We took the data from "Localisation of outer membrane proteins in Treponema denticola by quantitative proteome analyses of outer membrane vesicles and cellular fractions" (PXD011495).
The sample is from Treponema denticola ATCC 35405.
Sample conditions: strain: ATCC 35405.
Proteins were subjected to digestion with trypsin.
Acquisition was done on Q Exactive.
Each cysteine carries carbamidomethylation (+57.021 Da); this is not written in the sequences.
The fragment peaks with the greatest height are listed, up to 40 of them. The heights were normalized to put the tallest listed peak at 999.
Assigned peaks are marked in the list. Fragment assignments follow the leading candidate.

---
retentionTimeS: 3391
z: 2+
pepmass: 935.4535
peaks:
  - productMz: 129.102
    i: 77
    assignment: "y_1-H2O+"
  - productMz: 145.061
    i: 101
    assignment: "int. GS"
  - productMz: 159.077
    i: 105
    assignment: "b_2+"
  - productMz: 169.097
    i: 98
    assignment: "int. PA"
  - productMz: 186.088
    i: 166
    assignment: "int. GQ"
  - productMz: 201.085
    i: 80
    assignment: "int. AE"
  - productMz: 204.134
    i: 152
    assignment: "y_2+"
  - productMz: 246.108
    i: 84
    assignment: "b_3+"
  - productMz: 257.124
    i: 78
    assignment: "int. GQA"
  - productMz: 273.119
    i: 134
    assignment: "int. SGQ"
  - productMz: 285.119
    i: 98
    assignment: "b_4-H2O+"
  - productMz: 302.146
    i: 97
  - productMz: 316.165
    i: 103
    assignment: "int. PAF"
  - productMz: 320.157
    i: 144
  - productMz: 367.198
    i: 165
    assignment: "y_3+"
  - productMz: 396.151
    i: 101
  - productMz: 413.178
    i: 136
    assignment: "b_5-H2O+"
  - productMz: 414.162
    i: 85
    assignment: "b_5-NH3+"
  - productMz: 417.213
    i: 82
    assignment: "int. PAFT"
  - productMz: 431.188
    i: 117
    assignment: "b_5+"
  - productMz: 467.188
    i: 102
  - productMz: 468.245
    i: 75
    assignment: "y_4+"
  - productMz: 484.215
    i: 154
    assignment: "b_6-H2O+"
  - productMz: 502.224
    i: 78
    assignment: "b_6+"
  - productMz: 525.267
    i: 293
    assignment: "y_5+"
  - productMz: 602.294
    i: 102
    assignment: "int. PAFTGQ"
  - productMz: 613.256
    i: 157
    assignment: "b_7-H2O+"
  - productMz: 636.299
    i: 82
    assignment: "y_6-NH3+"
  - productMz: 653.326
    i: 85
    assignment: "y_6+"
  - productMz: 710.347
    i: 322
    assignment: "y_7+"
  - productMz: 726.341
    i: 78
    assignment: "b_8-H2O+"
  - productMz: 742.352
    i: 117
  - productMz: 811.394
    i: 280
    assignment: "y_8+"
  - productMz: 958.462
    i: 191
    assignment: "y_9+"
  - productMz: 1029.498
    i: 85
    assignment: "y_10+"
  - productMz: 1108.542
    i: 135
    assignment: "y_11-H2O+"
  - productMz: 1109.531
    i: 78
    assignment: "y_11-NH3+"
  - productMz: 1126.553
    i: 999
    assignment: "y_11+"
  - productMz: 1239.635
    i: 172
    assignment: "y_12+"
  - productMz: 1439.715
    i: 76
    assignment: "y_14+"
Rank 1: TGSGQAELPAFTGQGTYGK
Est. probability: 99%
Also possible: n/a
Modified residues: none | Molecular formula: C81H124N22O29 | Calculated monoisotopic mass: 1868.8905 Da | Error: +1.1 ppm | Matched intensity: 90% | Protein match: TldD/PmbA family protein (TDE_1293, Q73N62) | Residues: 88-106 | Precursor neutral mass: 1868.892 Da | Order not fixed by the main ion series: T1-G2, G4-Q5, G18-K19